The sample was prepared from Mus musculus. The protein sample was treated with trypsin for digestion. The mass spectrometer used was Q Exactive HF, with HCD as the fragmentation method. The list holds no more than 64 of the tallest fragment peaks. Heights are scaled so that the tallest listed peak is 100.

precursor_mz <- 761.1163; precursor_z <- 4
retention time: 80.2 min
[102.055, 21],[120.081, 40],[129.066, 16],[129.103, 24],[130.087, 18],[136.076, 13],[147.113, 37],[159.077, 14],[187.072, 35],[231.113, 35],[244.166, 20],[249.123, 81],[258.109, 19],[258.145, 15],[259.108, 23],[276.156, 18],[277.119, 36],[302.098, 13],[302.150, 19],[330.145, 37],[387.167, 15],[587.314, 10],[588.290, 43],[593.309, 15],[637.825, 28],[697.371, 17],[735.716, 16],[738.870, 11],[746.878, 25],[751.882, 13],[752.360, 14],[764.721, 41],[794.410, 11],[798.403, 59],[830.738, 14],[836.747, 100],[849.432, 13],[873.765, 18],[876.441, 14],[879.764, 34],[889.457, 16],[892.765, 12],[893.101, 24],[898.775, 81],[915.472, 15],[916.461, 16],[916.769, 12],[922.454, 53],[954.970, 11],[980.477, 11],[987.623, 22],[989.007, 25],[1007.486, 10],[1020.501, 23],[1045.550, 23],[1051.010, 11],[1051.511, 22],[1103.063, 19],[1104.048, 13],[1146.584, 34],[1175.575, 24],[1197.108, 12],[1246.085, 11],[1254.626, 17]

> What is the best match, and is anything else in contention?
- EFAGEDTSDLFLEERETALRQAQEEK [99%]

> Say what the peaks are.
102.06 (a1); 120.08 (F immonium); 129.07 (internal AG); 129.10 (y1-H2O); 130.09 (y1-NH3); 147.11 (y1); 159.08 (internal GE-CO); 187.07 (internal GE); 249.12 (a2); 258.11 (internal QE); 258.15 (y2-H2O); 259.11 (b2-H2O); 276.16 (y2); 277.12 (b2); 302.10 (internal GED); 330.15 (b3-H2O); 387.17 (b4-H2O); 587.31 (y10(2+)); 697.37 (y17(3+)); 735.72 (y18(3+)); 764.72 (y19(3+)); 794.41 (y13(2+)); 798.40 (y20(3+)); 836.75 (y21(3+)); 879.76 (b23(3+)); 898.78 (y23(3+)); 915.47 (y15(2+)); 922.45 (y24(3+)); 989.01 (y16(2+)); 1045.55 (y17(2+)); 1103.06 (y18(2+)); 1146.58 (y19(2+)); 1197.11 (y20(2+)); 1246.09 (b22-H2O(2+)); 1254.63 (y21(2+))

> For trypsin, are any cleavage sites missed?
Cleavage was missed after R15 and R20, for a total of 2.

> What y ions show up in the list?
y1, y2, y10, y13, y15, y16, y17, y18, y19, y20, y21, y23 and y24.

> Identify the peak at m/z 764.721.
Identity of m/z 764.721: y19(3+) - the last 19 residues (SDLFLEERETALRQAQEEK), charge 3+.

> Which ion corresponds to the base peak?
It is y21(3+) at m/z 836.747: the last 21 residues (DTSDLFLEERETALRQAQEEK), charge 3+.